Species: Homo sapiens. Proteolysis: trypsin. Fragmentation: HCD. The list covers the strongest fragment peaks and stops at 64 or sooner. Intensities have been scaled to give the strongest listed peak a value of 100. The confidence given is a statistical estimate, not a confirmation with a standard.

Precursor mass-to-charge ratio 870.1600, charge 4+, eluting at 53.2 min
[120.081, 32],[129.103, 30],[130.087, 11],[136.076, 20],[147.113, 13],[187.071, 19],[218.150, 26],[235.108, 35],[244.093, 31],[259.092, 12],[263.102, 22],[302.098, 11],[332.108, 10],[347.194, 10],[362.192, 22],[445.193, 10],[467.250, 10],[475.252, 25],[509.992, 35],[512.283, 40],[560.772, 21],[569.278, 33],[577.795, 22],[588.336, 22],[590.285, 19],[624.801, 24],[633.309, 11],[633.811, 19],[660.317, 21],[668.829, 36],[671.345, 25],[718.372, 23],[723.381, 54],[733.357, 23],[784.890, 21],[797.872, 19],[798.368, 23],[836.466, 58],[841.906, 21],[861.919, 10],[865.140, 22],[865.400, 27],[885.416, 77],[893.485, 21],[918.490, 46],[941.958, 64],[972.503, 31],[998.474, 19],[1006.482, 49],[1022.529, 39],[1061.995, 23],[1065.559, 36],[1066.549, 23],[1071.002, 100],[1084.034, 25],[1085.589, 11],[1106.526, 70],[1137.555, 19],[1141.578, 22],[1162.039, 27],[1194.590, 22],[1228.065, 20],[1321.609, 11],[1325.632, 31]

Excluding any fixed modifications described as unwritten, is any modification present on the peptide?
Yes. Modification list: acetylation on the N-terminus.

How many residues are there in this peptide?
30 amino acid residues.

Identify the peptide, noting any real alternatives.
(ac)-LDKNPNLGEDQAEEISDELMEFSLKDQEAK
Posterior probability: 95%
Next best: none close

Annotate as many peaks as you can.
120.081 -> F immonium, 129.103 -> y1-H2O, 130.087 -> y1-NH3, 147.113 -> y1, 187.071 -> GE internal, 218.150 -> y2, 235.108 -> FS internal, 244.093 -> DQ internal, 259.092 -> EE internal, 302.098 -> GED internal, 332.108 -> SDE internal, 347.194 -> y3, 445.193 -> EISD internal, 475.252 -> y4, 560.772 -> b10-H2O 2+, 590.285 -> y5, 624.801 -> b11-H2O 2+, 633.811 -> b11 2+, 660.317 -> b12-H2O 2+, 718.372 -> y6, 798.368 -> b14 2+, 841.906 -> y14 2+, 885.416 -> y15 2+, 918.490 -> y8, 941.958 -> y16 2+, 1006.482 -> y17 2+, 1061.995 -> y18-H2O 2+, 1065.559 -> y9, 1071.002 -> y18 2+, 1106.526 -> y19 2+, 1162.039 -> y20-NH3 2+, 1194.590 -> y10, 1228.065 -> y21 2+, 1325.632 -> y11

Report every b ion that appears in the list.
b11 and b14.

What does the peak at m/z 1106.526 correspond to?
The peak at m/z 1106.526 is y19 2+: the last 19 residues (AEEISDELMEFSLKDQEAK), charge 2+.

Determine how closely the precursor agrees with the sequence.
Calculation gives m/z 870.1608, hence an error of -0.9 ppm.